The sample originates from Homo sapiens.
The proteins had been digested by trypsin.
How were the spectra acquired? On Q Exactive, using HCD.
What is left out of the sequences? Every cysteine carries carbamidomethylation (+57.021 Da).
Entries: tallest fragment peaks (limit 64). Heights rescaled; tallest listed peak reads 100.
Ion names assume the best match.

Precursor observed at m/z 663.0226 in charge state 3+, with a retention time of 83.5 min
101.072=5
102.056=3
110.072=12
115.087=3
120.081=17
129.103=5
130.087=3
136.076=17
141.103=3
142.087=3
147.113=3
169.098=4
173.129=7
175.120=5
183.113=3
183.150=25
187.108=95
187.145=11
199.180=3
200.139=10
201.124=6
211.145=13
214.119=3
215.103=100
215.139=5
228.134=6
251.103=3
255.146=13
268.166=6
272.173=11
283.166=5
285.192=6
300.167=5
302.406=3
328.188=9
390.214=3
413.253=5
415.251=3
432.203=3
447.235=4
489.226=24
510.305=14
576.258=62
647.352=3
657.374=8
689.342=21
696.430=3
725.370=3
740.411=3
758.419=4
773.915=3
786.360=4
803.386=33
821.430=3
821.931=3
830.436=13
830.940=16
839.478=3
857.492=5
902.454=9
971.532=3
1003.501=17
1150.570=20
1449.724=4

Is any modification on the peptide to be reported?
Yes, the following: a diglycine remnant of ubiquitin on K7.

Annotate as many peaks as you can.
imm F	120.081
internal-TV-CO	173.129
y1	175.120
internal-TV-H2O	183.113
internal-LP-CO	183.150
a2	187.108
internal-NL-CO	200.139
internal-TV	201.124
internal-LP	211.145
internal-VN	214.119
b2	215.103
internal-NL	228.134
y2-NH3	255.146
internal-PLG	268.166
y2	272.173
internal-GK(gg)	300.167
b3	328.188
internal-K(gg)F	390.214
internal-LGK(gg)	413.253
y3	432.203
internal-GK(gg)F	447.235
y4	489.226
internal-PLGK(gg)	510.305
y5	576.258
internal-PLGK(gg)F	657.374
y6	689.342
y12++	725.370
internal-PLGK(gg)FT	758.419
y7-NH3	786.360
y7	803.386
y14-H2O++	821.430
y14-NH3++	821.931
y14++	830.436
y14++ isotope	830.940
y8	902.454
y9	1003.501
y10	1150.570
y12	1449.724

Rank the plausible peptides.
DVLPLGK(gg)FTVNLSGCPR (99%)